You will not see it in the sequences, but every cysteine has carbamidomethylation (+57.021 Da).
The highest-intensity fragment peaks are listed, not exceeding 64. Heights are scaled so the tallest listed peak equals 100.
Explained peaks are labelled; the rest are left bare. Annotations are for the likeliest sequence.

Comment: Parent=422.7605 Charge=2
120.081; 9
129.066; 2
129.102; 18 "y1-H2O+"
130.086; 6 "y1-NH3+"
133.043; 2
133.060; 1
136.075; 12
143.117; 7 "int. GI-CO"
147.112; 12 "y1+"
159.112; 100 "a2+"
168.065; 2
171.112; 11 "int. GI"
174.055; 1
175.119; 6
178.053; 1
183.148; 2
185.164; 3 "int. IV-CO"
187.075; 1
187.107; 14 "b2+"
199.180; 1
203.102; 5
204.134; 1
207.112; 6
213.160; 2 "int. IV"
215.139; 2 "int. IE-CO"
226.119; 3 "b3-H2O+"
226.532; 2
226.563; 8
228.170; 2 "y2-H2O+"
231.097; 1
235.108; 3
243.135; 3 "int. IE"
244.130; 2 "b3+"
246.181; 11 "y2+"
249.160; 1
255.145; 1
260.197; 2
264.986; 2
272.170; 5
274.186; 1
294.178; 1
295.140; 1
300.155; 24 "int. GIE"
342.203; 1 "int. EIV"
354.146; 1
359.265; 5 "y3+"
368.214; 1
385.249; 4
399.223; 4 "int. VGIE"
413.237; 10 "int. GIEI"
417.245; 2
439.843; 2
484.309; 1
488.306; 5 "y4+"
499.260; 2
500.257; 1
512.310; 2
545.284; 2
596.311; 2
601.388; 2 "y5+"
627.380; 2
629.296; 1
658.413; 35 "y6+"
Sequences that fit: {"SVGIEIVK": 0.99}
Mods: none | Elemental formula: C38H69N9O12 | Theoretical neutral mass: 843.5066 Da | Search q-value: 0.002 | Source protein: GLUG domain-containing protein (CBS1_07545, A0ABX5QT97) | Position in protein: 296-303 | Species: Fervidobacterium changbaicum | Observed mass: 843.506 Da | Order not fixed by the main ion series: S1-V2

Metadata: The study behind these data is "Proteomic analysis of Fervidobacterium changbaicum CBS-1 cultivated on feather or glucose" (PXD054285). The biological source of the sample is Fervidobacterium changbaicum. Comparative shotgun proteomics of the thermophilic bacterium Fervidobacterium changbaicum CBS-1 grown anaerobically on chicken feather or glucose as sole carbon source. Cellular proteome and exoproteome were analysed to find enzymes involved in feather keratin degradation. Experimental condition: strain: CBS-1; genome: CP026721. Cleaved with trypsin. These spectra were measured on Orbitrap Exploris 480.